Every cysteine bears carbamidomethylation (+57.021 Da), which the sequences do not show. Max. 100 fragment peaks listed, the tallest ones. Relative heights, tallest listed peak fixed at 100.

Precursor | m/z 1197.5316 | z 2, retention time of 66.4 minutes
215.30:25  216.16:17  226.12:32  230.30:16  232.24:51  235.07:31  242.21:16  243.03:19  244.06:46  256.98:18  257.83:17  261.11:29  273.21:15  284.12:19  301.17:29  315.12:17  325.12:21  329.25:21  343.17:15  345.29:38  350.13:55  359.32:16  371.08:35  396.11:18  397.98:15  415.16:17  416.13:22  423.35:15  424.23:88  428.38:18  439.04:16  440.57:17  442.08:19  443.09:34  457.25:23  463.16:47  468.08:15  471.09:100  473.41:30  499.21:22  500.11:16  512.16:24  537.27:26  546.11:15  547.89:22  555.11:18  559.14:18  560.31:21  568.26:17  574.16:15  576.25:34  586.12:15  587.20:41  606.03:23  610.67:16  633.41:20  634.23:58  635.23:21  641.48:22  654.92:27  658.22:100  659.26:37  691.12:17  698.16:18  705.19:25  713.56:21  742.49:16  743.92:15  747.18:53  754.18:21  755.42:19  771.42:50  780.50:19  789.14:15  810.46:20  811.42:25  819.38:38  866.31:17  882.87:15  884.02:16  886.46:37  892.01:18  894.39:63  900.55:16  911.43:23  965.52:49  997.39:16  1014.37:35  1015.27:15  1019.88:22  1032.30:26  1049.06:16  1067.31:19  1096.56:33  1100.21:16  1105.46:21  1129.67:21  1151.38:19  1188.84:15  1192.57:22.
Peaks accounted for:
* 243.03 = y2-H2O
* 261.11 = y2
* 424.23 = y3
* 471.09 = b4
* 537.27 = y4
* 634.23 = b5
* 635.23 = b5 isotope
* 747.18 = b6
* 780.50 = y6
* 866.31 = a7
* 894.39 = b7
* 911.43 = y7
* 965.52 = b8
* 1096.56 = b9
Candidates, best first:
* DAFHYLFAMEEEMNEIYNK, 99%
PTMs: none
Monoisotopic mass: 2393.0344 Da
Precursor error: +5.9 ppm
Matched intensity: 23%
Cleavages seen: 11 of 18
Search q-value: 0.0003
Protein: Uncharacterized ABC transporter ATP-binding protein YfmM (yfmM, O34512)
Neutral mass: 2393.049 Da
Order taken from the database: D1-H4, N14-E15, N18-K19

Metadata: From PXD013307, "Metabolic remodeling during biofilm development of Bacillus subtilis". The sample comes from Bacillus subtilis subsp. subtilis NCIB 3610 = ATCC 6051 = DSM 10. Proteins were cut into peptides with trypsin. Fragmentation: HCD. Low-resolution MS/MS; allow 0.5 m/z on fragment masses.